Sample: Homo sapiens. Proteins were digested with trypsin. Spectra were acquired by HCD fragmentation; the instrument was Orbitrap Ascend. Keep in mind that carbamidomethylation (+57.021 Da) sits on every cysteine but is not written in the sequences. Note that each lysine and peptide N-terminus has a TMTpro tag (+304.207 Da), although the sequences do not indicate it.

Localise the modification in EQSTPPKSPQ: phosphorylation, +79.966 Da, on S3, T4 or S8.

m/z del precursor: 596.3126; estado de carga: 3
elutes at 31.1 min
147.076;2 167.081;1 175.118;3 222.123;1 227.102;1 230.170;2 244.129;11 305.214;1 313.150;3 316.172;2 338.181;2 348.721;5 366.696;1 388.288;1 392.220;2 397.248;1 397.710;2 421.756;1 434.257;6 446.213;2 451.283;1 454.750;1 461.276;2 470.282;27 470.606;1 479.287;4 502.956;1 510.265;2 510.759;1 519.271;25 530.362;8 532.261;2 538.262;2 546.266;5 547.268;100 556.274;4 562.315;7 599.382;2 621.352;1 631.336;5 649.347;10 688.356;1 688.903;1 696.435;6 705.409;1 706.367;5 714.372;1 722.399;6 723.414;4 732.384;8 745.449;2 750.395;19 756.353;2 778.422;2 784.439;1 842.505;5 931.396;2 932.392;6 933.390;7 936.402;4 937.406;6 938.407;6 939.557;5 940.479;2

When tested against y6++ at 519.271, b4 at 750.395 and y5 at 940.479, the placement at S8 holds and the placement at T4 does not. Compatible with y6++ at 519.271, b3 at 649.347 and b4 at 750.395: S8. Not compatible: S3. The site is S8, that is, EQSTPPKS[Phospho]PQ.

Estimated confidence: secure
Peak identities: 147.076 -> y1, 227.102 -> y2-NH3, 244.129 -> y2, 305.214 -> intact tag, 313.150 -> y3-H3PO4, 421.756 -> y5-H3PO4++, 434.257 -> b1, 470.282 -> y6-H3PO4++, 510.265 -> y6-H2O++, 510.759 -> y6-NH3++, 519.271 -> y6++, 530.362 -> internal PK, 562.315 -> b2, 621.352 -> a3, 631.336 -> b3-H2O, 649.347 -> b3, 688.903 -> b7++, 722.399 -> a4, 723.414 -> b8-H3PO4++, 732.384 -> b4-H2O, 745.449 -> y4-H3PO4, 750.395 -> b4, 842.505 -> y5-H3PO4, 939.557 -> y6-H3PO4, 940.479 -> y5